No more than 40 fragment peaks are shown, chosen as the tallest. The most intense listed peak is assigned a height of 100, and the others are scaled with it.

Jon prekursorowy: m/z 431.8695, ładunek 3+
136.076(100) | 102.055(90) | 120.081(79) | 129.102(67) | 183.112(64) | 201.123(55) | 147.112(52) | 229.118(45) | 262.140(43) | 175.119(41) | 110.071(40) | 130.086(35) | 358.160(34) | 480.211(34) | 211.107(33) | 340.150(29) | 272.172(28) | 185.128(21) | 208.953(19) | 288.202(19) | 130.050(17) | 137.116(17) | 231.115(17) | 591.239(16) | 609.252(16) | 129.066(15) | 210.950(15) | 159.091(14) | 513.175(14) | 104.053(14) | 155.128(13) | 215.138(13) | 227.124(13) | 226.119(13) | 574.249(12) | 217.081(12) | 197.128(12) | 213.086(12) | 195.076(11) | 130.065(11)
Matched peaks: 102.055 -> a1, 104.053 -> imm M, 129.102 -> y1-H2O, 130.086 -> y1-NH3, 147.112 -> y1, 201.123 -> a2, 211.107 -> b2-H2O, 217.081 -> int ES, 229.118 -> b2, 262.140 -> y2, 340.150 -> b3-H2O, 358.160 -> b3, 480.211 -> y4, 591.239 -> y5-H2O, 609.252 -> y5
ID: EVEVEVESMDK (99%)
PTMs: none | Mass error: +4.7 ppm | Share of listed intensity explained: 48% | Backbone bonds with an ion: 6 of 10 | Protein match: Staphylococcal nuclease domain-containing protein 1 (SND1, Q7KZF4) | Location: 593-603 | Organism: Homo sapiens | Observed mass: 1292.587 Da | Order taken from the database: E1-V2, V4-V6, S8-M9

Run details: Species of origin: Homo sapiens. Sample details: material: breast tumour tissue (FFPE) spiked with super-SILAC mix. The proteins were cleaved with trypsin. Peptide fragmentation: HCD.